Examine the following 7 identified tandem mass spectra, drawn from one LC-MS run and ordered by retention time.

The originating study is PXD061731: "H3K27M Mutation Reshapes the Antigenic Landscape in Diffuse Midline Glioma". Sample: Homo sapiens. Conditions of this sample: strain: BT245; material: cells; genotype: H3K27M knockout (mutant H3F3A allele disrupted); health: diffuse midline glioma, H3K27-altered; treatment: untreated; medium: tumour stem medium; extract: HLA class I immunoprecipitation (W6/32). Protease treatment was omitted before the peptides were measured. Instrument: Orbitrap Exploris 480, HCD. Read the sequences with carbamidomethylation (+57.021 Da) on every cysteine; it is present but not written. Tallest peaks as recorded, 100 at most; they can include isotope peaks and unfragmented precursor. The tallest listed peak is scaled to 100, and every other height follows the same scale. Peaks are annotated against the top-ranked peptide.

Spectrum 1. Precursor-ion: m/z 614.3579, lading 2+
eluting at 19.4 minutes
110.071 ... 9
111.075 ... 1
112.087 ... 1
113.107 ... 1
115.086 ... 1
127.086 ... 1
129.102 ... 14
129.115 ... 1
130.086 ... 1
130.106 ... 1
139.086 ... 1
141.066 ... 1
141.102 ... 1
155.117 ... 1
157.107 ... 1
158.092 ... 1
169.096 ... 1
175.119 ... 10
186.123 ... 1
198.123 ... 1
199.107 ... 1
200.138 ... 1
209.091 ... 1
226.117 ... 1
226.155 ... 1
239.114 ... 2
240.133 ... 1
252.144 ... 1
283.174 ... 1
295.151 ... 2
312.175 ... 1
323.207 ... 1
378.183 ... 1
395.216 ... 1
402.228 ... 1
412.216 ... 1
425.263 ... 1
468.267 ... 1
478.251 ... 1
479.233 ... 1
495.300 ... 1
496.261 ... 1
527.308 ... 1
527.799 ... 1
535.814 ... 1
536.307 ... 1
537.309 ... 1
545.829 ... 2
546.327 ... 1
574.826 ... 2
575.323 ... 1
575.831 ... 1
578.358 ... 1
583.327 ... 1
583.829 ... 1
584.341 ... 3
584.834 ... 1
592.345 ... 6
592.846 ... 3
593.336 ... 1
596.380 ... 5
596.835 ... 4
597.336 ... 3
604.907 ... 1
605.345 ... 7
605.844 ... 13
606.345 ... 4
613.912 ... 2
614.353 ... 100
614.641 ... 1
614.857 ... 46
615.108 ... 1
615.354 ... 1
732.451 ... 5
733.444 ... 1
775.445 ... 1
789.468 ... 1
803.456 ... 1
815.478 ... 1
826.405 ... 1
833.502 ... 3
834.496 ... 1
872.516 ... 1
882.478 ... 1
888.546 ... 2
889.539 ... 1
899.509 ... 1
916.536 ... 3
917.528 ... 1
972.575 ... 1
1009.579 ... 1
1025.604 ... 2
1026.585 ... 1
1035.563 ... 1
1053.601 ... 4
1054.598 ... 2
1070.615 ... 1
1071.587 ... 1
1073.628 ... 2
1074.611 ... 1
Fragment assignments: 175.119 -> y1 +R, 312.175 -> y2 +H, 425.263 -> y3 +I, 732.451 -> y6 +PPI, 833.502 -> y7 +T, 495.300 -> y8^2 +R, 545.829 -> y9^2 +T, 239.114 -> b2 +HT, 395.216 -> b3 +R, 496.261 -> b4 +T, 803.456 -> b7 +PPI, 402.228 -> b7^2, 916.536 -> b8 +I, 1053.601 -> b9 +H, 527.308 -> b9^2, 157.107 -> y1-H2O, 158.092 -> y1-NH3, 295.151 -> y2-NH3, 815.478 -> y7-H2O, 972.575 -> y8-NH3, 1073.628 -> y9-NH3, 378.183 -> b3-NH3, 478.251 -> b4-H2O, 479.233 -> b4-NH3, 899.509 -> b8-NH3, 468.267 -> a4, 888.546 -> a8, 1025.604 -> a9, 605.345 -> parent-H2O^2, 605.844 -> parent-NH3^2, 614.353 -> parent^2, 199.107 -> int. TP, 110.071 -> Imm-H, 112.087 -> Imm-R-NH3, 129.115 -> Imm-R, 111.075 -> Imm-H M+1, 546.327 -> y9^2 M+1, 606.345 -> parent-NH3^2 M+1, 614.857 -> parent^2 M+1, 615.354 -> parent^2 M+2, 1054.598 -> b9 M+1
Candidates, best first:
  HTRTPPIIHR [near certain, 99%]

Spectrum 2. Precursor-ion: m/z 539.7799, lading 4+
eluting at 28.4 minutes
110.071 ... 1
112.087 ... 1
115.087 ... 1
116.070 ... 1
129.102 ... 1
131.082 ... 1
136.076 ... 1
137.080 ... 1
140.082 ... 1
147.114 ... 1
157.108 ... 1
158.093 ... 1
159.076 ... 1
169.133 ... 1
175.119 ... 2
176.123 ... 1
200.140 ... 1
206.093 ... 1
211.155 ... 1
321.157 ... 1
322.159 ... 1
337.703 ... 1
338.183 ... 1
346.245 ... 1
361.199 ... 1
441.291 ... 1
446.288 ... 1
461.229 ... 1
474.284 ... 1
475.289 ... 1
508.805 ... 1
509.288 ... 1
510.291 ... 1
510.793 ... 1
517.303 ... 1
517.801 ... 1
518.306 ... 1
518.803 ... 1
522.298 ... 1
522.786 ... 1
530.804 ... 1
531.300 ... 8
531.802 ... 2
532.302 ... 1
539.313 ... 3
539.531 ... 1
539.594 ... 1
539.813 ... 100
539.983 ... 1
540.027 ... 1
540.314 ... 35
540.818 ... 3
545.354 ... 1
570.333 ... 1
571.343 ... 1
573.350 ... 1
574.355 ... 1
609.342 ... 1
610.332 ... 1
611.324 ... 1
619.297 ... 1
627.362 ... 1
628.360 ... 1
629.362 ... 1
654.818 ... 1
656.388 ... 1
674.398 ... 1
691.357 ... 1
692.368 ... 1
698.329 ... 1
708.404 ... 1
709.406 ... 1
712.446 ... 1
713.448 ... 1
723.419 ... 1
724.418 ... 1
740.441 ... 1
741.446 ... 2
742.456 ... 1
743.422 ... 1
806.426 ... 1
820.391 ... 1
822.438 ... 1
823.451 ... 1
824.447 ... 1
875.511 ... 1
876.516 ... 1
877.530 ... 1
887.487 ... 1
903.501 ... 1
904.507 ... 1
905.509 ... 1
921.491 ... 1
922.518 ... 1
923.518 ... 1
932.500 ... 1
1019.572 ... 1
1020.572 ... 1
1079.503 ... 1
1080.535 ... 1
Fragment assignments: 147.114 -> y1 +K, 346.245 -> y3 +AK, 691.357 -> y6 +DTE, 820.391 -> y7 +E, 461.229 -> y8^2 +T, 1079.503 -> y10 +GT, 619.297 -> y12^2 +GT, 654.818 -> y13^2 +A, 698.329 -> y14^2 +S, 361.199 -> b3 +RFG, 474.284 -> b4 +I, 573.350 -> b5 +V, 674.398 -> b6 +T, 337.703 -> b6^2, 129.102 -> y1-H2O, 656.388 -> b6-H2O, 743.422 -> b7-H2O, 446.288 -> a4, 545.354 -> a5, 112.087 -> Imm-R-NH3, 475.289 -> b4 M+1, 574.355 -> b5 M+1
Candidates, best first:
  RFGIVTSSAGTGTTEDTEAKK [very likely, 90%]
Apparently also in the isolation window: RVNVTGIYR/2 at m/z 539.31, with 175.119 -> y1, 338.183 -> y2, 570.333 -> b5, 627.362 -> b6, 708.404 -> y6, 740.441 -> b7, 903.501 -> b8

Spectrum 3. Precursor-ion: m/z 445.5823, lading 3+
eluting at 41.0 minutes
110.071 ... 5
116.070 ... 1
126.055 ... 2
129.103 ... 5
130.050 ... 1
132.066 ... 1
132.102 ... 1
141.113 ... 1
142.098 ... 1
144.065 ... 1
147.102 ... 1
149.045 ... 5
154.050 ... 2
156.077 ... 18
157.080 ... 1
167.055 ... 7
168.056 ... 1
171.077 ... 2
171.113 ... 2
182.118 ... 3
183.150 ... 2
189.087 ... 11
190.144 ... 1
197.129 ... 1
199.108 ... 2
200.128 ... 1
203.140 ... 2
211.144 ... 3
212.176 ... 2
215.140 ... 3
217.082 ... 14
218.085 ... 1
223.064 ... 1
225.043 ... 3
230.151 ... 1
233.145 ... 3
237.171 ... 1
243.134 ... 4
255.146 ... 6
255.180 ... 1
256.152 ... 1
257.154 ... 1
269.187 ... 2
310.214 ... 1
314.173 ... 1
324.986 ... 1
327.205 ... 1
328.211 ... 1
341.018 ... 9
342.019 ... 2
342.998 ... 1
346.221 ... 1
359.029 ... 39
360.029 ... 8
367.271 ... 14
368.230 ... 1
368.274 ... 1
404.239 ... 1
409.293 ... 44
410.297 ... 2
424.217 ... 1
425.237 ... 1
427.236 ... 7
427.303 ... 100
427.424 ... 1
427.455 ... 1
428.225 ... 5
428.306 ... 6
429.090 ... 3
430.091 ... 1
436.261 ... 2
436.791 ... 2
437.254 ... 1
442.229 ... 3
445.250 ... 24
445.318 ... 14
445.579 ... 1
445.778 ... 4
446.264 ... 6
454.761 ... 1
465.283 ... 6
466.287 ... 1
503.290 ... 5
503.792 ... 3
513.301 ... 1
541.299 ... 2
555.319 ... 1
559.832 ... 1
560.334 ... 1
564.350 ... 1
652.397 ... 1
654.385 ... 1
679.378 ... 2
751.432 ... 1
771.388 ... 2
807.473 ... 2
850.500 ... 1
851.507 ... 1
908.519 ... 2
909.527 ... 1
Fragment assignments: 156.077 -> y1 +H, 255.146 -> y2 +V, 368.230 -> y3 +I, 465.283 -> y4 +P, 233.145 -> y4^2, 564.350 -> y5 +V, 679.378 -> y6 +D, 807.473 -> y7 +K, 404.239 -> y7^2, 908.519 -> y8 +T, 454.761 -> y8^2, 503.290 -> y9^2 +P, 559.832 -> y10^2 +I, 217.082 -> b2 +SE, 771.388 -> b7, 189.087 -> a2, 445.579 -> parent^3, 310.214 -> int. VPI, 327.205 -> int. PTK, 425.237 -> int. DVPI, 442.229 -> int. PTKD, 541.299 -> int. PTKDV, 110.071 -> Imm-H, 157.080 -> y1 M+1, 218.085 -> b2 M+1, 256.152 -> y2 M+1, 466.287 -> y4 M+1, 503.792 -> y9^2 M+1, 560.334 -> y10^2 M+1, 909.527 -> y8 M+1
Candidates, best first:
  SEIPTKDVPIVH [near certain, 99%]

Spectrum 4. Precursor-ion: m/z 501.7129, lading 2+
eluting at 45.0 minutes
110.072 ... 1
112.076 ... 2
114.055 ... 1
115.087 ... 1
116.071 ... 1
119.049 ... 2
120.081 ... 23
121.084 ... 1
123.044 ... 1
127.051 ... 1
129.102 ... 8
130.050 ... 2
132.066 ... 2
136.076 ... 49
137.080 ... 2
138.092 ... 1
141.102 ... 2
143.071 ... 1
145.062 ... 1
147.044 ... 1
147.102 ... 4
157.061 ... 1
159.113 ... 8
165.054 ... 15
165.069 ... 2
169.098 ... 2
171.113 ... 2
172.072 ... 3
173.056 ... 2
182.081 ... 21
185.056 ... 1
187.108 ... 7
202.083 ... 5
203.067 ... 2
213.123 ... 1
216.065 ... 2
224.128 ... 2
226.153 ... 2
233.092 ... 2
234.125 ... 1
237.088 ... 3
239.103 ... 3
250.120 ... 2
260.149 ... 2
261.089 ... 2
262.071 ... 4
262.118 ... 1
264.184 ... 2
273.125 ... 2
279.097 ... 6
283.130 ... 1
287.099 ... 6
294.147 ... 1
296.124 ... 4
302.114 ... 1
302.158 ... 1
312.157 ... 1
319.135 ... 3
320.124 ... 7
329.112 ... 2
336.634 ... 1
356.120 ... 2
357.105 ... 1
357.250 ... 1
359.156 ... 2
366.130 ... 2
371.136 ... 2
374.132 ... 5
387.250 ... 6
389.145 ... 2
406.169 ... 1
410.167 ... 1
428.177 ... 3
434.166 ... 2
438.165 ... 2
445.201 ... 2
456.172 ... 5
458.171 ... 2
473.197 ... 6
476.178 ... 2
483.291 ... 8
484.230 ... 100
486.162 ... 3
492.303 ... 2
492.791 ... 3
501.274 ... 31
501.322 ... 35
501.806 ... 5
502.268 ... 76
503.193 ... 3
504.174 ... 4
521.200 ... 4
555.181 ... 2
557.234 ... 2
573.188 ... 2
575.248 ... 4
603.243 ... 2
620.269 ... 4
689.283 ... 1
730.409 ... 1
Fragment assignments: 182.081 -> y1 +Y, 296.124 -> y2 +N, 187.108 -> b2 +VS, 359.156 -> b4 +DG, 473.197 -> b5 +N, 620.269 -> b6 +F, 279.097 -> y2-NH3, 366.130 -> y3-NH3, 169.098 -> b2-H2O, 456.172 -> b5-NH3, 603.243 -> b6-NH3, 689.283 -> b7-H2O, 159.113 -> a2, 287.099 -> int. DGN, 374.132 -> int. SDGN, 406.169 -> int. GNFS, 434.166 -> int. DGNF, 120.081 -> Imm-F, 136.076 -> Imm-Y, 121.084 -> Imm-F M+1, 137.080 -> Imm-Y M+1
Candidates, best first:
  VSDGNFSNY [near certain, 99%]

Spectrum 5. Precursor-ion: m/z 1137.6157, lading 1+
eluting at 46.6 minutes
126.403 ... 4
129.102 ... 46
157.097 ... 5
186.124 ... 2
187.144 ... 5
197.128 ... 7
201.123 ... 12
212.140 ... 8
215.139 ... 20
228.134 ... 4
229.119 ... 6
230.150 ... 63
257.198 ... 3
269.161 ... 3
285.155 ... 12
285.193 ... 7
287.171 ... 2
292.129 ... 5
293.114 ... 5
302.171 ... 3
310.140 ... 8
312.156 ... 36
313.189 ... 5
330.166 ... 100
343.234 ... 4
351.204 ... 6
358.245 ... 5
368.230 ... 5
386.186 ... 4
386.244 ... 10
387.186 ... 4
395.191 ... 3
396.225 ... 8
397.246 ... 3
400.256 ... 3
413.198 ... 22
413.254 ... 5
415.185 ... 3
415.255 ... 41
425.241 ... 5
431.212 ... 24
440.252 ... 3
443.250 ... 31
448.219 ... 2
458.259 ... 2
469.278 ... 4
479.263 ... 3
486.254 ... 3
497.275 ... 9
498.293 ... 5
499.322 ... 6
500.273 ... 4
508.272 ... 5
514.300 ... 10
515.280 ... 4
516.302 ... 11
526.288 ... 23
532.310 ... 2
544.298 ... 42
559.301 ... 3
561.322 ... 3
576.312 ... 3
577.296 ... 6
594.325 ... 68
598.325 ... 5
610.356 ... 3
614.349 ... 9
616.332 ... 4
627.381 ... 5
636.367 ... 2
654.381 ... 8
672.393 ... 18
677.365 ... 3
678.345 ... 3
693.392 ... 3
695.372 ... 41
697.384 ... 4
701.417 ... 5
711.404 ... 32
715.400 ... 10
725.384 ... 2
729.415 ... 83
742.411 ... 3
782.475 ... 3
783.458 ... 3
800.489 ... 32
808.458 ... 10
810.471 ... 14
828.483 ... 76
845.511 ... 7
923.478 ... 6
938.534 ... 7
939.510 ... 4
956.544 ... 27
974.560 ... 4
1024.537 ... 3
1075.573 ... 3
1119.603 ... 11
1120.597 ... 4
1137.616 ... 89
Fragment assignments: 310.140 -> y2 +QY, 594.325 -> y5 +KGV, 695.372 -> y6 +T, 808.458 -> y7 +I, 923.478 -> y8 +D, 1024.537 -> y9 +T, 215.139 -> b2 +LT, 330.166 -> b3 +D, 443.250 -> b4 +I, 544.298 -> b5 +T, 672.393 -> b6 +K, 729.415 -> b7 +G, 828.483 -> b8 +V, 956.544 -> b9 +Q, 292.129 -> y2-H2O, 448.219 -> y4-H2O, 577.296 -> y5-NH3, 677.365 -> y6-H2O, 678.345 -> y6-NH3, 526.288 -> b5-H2O, 654.381 -> b6-H2O, 711.404 -> b7-H2O, 810.471 -> b8-H2O, 938.534 -> b9-H2O, 939.510 -> b9-NH3, 187.144 -> a2, 302.171 -> a3, 415.255 -> a4, 516.302 -> a5, 701.417 -> a7, 800.489 -> a8, 1119.603 -> parent-H2O, 1137.616 -> parent, 129.102 -> int. GV-CO, 157.097 -> int. GV, 186.124 -> int. KG, 201.123 -> int. DI-CO, 212.140 -> int. TK-H2O, 228.134 -> int. VQ, 229.119 -> int. DI, 230.150 -> int. TK, 269.161 -> int. TKG-H2O, 285.155 -> int. GVQ, 285.193 -> int. KGV, 287.171 -> int. TKG, 343.234 -> int. ITK, 400.256 -> int. ITKG, 413.254 -> int. KGVQ, 431.212 -> int. TDIT, 458.259 -> int. DITK, 1120.597 -> parent-H2O M+1
Candidates, best first:
  LTDITKGVQY [near certain, 99%]

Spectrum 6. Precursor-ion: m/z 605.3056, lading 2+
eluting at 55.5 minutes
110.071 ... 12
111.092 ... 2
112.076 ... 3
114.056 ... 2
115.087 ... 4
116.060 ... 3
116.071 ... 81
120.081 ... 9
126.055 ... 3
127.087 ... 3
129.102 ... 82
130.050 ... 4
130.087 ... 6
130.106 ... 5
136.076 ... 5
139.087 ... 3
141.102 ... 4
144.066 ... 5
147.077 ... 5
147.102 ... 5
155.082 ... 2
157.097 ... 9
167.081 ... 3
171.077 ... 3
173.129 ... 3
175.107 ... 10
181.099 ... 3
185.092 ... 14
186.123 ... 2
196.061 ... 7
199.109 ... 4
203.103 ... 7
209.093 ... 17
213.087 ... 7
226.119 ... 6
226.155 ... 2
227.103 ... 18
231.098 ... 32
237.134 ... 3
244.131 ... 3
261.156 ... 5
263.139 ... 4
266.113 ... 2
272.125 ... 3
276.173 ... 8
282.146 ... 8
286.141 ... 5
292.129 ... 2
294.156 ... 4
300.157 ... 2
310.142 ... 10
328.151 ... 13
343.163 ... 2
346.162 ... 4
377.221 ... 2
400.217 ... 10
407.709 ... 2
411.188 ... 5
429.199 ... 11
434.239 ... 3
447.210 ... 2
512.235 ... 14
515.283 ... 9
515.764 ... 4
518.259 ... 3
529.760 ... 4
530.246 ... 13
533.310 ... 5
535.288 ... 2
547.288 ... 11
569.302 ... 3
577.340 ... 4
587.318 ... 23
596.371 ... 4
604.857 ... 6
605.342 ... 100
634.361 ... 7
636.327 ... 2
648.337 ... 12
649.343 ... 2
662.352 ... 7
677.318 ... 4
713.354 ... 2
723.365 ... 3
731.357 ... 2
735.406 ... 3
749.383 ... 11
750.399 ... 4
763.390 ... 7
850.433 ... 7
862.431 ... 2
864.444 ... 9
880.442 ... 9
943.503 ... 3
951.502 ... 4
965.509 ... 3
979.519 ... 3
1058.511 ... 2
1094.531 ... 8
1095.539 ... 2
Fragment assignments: 116.071 -> y1 +P, 231.098 -> y2 +D, 515.283 -> y5 +KGV, 662.352 -> y6 +F, 864.444 -> y8 +TT, 144.066 -> b1 +(ac)-T, 346.162 -> b3 +TT, 447.210 -> b4 +T, 880.442 -> b8, 979.519 -> b9 +V, 1094.531 -> b10 +D, 213.087 -> y2-H2O, 227.103 -> b2-H2O, 328.151 -> b3-H2O, 429.199 -> b4-H2O, 530.246 -> b5-H2O, 677.318 -> b6-H2O, 862.431 -> b8-H2O, 272.125 -> int. GVD, 377.221 -> int. TFK, 400.217 -> int. KGVD, 434.239 -> int. TFKG, 120.081 -> Imm-F, 1095.539 -> b10 M+1
Candidates, best first:
  (ac)-TTTTTFKGVDP [near certain, 99%]

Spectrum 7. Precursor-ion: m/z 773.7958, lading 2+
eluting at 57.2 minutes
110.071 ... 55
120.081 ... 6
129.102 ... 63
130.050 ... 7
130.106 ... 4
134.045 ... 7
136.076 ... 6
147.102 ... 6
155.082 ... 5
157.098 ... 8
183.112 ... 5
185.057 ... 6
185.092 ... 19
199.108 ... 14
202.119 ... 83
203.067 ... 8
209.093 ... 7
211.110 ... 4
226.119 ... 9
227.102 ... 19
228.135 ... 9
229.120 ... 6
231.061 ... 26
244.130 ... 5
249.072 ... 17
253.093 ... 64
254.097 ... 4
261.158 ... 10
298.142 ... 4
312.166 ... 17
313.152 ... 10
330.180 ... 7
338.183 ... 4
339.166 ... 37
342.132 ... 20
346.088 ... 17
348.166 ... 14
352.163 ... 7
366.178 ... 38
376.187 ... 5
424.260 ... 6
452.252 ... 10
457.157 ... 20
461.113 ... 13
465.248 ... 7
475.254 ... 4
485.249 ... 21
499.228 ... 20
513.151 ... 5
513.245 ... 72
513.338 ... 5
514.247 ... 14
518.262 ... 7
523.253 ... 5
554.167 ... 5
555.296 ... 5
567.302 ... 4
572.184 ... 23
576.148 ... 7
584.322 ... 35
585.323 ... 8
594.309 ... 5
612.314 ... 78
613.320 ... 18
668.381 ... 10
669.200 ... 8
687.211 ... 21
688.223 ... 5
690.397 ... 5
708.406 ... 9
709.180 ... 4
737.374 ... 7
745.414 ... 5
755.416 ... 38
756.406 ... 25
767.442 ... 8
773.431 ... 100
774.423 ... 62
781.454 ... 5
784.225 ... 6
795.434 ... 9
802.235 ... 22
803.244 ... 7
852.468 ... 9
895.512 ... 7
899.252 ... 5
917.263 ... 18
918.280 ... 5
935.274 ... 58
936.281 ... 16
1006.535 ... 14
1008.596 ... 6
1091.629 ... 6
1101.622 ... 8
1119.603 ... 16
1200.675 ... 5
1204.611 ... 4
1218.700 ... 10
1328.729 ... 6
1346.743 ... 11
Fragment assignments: 134.045 -> y1 +D, 249.072 -> y2 +D, 709.180 -> y6, 935.274 -> y8 +PE, 253.093 -> b2 +HD, 366.178 -> b3 +I, 513.245 -> b4 +F, 612.314 -> b5 +V, 231.061 -> y2-H2O, 346.088 -> y3-H2O, 461.113 -> y4-H2O, 576.148 -> y5-H2O, 917.263 -> y8-H2O, 348.166 -> b3-H2O, 594.309 -> b5-H2O, 338.183 -> a3, 485.249 -> a4, 584.322 -> a5, 342.132 -> int. PED, 376.187 -> int. DIF, 457.157 -> int. PEDD, 475.254 -> int. DIFV, 572.184 -> int. PEDDD, 687.211 -> int. PEDDDD, 110.071 -> Imm-H, 120.081 -> Imm-F, 254.097 -> b2 M+1, 514.247 -> b4 M+1, 585.323 -> a5 M+1, 613.320 -> b5 M+1, 936.281 -> y8 M+1
Candidates, best first:
  HDIFVPEDDDDDD [near certain, 99%]